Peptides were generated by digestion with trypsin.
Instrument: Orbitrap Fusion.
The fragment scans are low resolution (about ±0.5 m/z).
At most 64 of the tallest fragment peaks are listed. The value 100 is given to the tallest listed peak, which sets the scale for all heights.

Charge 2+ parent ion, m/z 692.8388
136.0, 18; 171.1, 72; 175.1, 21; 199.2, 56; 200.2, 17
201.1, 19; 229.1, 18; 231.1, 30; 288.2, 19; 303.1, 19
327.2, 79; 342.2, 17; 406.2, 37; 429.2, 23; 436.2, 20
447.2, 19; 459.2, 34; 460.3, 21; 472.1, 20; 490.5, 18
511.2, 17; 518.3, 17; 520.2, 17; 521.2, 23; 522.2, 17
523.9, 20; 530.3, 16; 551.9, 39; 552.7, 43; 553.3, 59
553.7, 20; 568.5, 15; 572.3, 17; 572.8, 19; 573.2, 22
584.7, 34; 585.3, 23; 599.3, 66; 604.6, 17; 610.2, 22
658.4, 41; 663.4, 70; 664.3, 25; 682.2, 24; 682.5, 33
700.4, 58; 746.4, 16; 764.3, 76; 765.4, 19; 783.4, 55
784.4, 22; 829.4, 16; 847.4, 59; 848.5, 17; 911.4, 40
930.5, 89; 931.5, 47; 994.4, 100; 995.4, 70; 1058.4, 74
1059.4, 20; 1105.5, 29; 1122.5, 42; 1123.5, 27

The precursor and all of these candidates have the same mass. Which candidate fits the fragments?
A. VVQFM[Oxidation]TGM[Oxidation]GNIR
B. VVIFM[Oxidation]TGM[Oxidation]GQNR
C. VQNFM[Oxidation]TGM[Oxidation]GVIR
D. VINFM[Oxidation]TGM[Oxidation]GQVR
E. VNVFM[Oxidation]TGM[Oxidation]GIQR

The peptide is VVQFM[Oxidation]TGM[Oxidation]GNIR (A). How many b and y ions does each candidate match? 9 for A, 5 for B, 4 for C, 7 for D and 4 for E.

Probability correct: 99%
Assignments: a2 171.1; y1 175.1; b2 199.2; y2 288.2; b3 327.2; y4 459.2; y6 663.4; y6 isotope 664.3; y7 764.3; y7 isotope 765.4; y8 911.4; y9 1058.4; y9 isotope 1059.4